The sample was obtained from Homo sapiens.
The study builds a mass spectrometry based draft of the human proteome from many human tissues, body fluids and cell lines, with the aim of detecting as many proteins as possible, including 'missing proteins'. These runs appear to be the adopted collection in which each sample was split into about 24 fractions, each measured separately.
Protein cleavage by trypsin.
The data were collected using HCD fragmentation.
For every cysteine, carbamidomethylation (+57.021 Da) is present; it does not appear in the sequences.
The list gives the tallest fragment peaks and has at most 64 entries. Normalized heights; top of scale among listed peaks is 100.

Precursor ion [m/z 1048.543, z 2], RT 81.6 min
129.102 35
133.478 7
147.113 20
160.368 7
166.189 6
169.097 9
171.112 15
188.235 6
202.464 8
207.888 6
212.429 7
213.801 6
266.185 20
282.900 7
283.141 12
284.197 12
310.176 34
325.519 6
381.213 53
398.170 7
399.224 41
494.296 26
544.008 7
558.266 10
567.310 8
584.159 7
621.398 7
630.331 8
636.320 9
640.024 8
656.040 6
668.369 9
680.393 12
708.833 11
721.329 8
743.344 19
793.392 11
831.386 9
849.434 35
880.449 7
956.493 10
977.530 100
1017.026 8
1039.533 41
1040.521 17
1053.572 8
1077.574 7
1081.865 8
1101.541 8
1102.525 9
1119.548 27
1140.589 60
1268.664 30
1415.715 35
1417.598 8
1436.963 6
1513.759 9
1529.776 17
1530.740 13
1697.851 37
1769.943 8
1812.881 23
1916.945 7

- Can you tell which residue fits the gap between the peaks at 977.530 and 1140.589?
  The match is tyrosine (Y): gap 163.059, residue mass 163.063.

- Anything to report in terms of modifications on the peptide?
  Yes. To report: acetylation on the N-terminus.

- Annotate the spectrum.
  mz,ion
147.113,y1
310.176,y2
381.213,y3
494.296,y4
680.393,y6
977.530,y9
1140.589,y10
1268.664,y11
1415.715,y12
1529.776,y13
1697.851,y15
849.434,y15++
1812.881,y16
284.197,b2
399.224,b3
567.310,b5
956.493,b8
1119.548,b9
708.833,b12++
129.102,y1-H2O
266.185,b2-H2O
1101.541,b9-H2O
1102.525,b9-NH3
743.344,b13-H2O++
793.392,b14-NH3++
1039.533,precursor-H2O++
169.097,int. PA
283.141,int. PAN
398.170,int. DPAN
558.266,int. PANFQ
721.329,int. PANFQY

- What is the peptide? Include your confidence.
  #1 [+42.0106]-LKDPANFQYPAESVLAYK	confident, 98%

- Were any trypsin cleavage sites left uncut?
  1 missed: after K2.